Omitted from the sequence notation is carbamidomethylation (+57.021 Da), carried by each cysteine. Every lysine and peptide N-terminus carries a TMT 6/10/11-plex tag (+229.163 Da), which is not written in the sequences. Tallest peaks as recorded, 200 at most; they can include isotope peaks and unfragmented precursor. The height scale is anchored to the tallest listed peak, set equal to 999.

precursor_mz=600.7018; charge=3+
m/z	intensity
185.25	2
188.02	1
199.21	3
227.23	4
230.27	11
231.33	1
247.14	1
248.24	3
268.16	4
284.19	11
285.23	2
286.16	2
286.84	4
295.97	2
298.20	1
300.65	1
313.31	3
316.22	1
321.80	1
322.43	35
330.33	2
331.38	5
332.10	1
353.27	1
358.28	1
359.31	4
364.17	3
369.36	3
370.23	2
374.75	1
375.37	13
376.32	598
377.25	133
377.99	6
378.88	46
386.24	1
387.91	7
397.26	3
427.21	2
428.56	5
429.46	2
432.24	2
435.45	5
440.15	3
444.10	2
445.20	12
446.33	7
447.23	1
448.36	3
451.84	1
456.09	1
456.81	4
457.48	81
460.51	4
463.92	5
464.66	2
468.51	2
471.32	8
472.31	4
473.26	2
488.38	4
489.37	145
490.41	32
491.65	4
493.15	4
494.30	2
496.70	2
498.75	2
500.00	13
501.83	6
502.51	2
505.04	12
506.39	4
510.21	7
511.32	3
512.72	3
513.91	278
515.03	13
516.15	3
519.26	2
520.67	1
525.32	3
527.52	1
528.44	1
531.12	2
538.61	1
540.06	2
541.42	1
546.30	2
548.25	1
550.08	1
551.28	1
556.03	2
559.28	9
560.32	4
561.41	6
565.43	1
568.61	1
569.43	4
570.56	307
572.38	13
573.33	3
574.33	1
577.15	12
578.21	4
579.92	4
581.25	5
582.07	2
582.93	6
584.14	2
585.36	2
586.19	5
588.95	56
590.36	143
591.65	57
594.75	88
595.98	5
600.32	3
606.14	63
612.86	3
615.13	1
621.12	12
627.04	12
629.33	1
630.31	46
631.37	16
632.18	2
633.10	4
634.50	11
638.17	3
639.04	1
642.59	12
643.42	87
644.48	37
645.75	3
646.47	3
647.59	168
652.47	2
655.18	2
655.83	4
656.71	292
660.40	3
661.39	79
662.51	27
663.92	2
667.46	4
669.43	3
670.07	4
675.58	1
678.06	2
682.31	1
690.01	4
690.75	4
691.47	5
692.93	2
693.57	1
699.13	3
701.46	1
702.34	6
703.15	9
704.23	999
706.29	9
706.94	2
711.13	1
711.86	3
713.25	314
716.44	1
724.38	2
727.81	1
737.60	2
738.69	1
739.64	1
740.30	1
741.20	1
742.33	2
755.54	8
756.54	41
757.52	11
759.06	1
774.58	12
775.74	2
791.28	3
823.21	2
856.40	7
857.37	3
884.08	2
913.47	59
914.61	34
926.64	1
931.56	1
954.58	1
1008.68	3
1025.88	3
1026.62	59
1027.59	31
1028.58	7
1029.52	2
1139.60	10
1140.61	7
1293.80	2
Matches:
- ETVAPEGLLATLK: 0.99
Modified residues: only the fixed ones
Formula: C76[13C]8H144N16[15N]2O24
Matched intensity: 83%
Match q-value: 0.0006
From protein: WS beta-transducin repeats protein (PAPYR_721, A0ABQ8UZB0)
Measured neutral mass: 1799.084 Da
Ions assigned: 376.32 [y1]; 377.25 [y1 13C]; 457.48 [b7(2+)]; 489.37 [y2]; 490.41 [y2 13C]; 513.91 [b8(2+)]; 570.56 [b9(2+)]; 590.36 [y3]; 594.75 [parent-H2O(3+)]; 606.14 [b10(2+)]; 630.31 [b4]; 631.37 [b4 13C]; 643.42 [y4-H2O]; 647.59 [b11-H2O(2+)]; 656.71 [b11(2+)]; 661.39 [y4]; 662.51 [y4 13C]; 704.23 [b12-H2O(2+)]; 713.25 [b12(2+)]; 756.54 [y5-H2O]; 757.52 [y5-H2O 13C]; 913.47 [b7]; 914.61 [b7 13C]; 1026.62 [b8]; 1027.59 [b8 13C]

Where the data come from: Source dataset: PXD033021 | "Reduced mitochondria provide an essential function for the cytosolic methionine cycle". Taxon: Paratrimastix pyriformis. The sample: material: cells; tmt channels: differential centrifugation subcellular fractions (LOPIT). Enzymatic digestion was performed using trypsin. The instrument in this experiment was Orbitrap Fusion; ions were fragmented by CID. Fragment masses are of low resolution, good to about 0.5 m/z.